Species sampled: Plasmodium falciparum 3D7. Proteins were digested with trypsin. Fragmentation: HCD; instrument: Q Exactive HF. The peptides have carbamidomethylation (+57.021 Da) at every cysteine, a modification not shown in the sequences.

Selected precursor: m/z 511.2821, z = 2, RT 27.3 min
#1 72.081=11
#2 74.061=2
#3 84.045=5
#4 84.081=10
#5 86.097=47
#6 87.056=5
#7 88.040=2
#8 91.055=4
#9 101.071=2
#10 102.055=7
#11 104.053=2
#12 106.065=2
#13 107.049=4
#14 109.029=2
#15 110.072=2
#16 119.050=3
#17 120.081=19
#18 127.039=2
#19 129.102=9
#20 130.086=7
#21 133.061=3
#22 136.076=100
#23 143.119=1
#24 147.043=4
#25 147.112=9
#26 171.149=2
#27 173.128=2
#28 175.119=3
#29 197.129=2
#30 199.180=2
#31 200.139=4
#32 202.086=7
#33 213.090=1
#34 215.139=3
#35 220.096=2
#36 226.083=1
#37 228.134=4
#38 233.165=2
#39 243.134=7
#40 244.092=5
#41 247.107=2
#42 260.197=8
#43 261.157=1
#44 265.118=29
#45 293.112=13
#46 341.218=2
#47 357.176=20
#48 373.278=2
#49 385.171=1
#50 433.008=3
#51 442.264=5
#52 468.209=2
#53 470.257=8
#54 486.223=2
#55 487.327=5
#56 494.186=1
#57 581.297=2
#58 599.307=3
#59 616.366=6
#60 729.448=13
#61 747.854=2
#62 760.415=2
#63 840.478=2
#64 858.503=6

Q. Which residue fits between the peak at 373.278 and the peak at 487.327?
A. With a residue mass of 114.043, asparagine (N) matches the gap of 114.049.

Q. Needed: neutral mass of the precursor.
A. (m/z − 1.00728) × 2 = 1020.550 Da.

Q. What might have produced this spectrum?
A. YEIENIIK (0.95)

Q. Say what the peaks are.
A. 84.045 (imm. E-18); 84.081 (imm. K-17); 86.097 (imm. L/I); 87.056 (imm. N); 102.055 (imm. E); 129.102 (y1-18); 130.086 (y1-17); 136.076 (imm. Y); 147.112 (y1); 200.139 (internal-NI-28); 215.139 (internal-EI-28); 226.083 (internal-EN-18); 228.134 (internal-NI); 243.134 (internal-EI); 244.092 (internal-EN); 260.197 (y2); 265.118 (a2); 293.112 (b2); 341.218 (internal-NII); 357.176 (internal-IEN); 373.278 (y3); 470.257 (internal-IENI); 487.327 (y4); 616.366 (y5); 729.448 (y6); 840.478 (y7-18)

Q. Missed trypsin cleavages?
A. There are none.

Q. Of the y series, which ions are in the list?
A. y1, y2, y3, y4, y5 and y6.